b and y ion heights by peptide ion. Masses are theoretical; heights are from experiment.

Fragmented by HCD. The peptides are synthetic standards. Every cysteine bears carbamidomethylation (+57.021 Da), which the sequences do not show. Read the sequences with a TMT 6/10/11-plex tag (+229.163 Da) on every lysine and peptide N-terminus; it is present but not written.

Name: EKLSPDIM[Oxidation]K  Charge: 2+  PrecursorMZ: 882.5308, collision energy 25
359.213 5 "b1" / 376.276 17 "y1" / 523.311 11 "y2" / 564.837 10 "b6++" / 621.379 3 "b7++" / 636.395 75 "y3" / 694.897 3 "b8++" / 703.428 35 "y8++" / 716.471 13 "b2" / 848.475 23 "y5"
916.587 32 "b4" / 935.507 19 "y6" / 1048.591 8 "y7" / 1128.667 100 "b6" / 1241.751 12 "b7" / 1388.786 9 "b8"

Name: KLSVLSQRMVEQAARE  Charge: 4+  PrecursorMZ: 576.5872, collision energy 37
148.060 7 "y1" / 294.218 12 "b1++" / 304.162 1 "y2" / 350.760 4 "b2++" / 375.199 3 "y3" / 394.276 13 "b3++" / 443.810 12 "b4++" / 446.236 5 "y4" / 457.634 8 "b8+++" / 500.352 16 "b5++"
501.314 1 "b9+++" / 534.337 3 "b10+++" / 543.868 9 "b6++" / 574.294 13 "y5" / 577.352 100 "b11+++" / 587.428 2 "b1" / 607.897 5 "b7++" / 620.038 20 "b12+++" / 643.717 13 "b13+++" / 652.822 2 "y11++"
667.396 7 "b14+++" / 703.337 11 "y6" / 709.364 4 "y12++" / 758.899 3 "y13++" / 802.405 11 "y7" / 858.957 4 "y15++" / 865.524 2 "b11++" / 929.553 2 "b12++" / 933.446 5 "y8"

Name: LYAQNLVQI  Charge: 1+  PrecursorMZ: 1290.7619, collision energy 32
260.160 2 "y2" / 343.254 36 "b1" / 506.318 48 "b2" / 577.355 47 "b3" / 705.413 53 "b4" / 819.456 100 "b5" / 932.540 93 "b6" / 1031.609 62 "b7" / 1159.667 22 "b8"